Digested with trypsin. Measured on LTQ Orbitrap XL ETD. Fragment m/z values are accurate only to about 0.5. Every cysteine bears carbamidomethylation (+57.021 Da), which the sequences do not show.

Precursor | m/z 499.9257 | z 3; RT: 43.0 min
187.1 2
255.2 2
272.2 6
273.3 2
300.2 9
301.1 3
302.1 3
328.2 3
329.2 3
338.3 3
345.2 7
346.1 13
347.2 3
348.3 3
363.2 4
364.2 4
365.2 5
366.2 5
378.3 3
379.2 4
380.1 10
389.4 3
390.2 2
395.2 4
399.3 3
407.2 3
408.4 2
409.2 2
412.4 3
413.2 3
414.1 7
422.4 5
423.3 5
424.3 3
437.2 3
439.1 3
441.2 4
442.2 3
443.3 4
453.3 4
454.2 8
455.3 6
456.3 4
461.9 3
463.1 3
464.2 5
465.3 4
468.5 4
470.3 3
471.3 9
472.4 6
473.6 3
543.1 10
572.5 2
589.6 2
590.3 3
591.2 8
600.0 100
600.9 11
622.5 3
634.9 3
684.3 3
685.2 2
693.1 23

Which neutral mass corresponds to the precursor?
1496.755 Da, the result of (m/z minus 1.00728) times 3.

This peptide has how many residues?
The peptide has 12 residues.

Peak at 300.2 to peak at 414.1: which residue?
The gap comes to 113.9. The residue that fits is asparagine (N), residue mass 114.0.

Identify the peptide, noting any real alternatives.
LWNLQTGLCQHK
Assignment confidence: 0.99

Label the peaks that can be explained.
543.1 y9 2+ | 600.0 y10 2+ +N | 693.1 y11 2+ +W | 300.2 b2 +LW | 414.1 b3 +N | 591.2 y10-H2O 2+ or y10-NH3 2+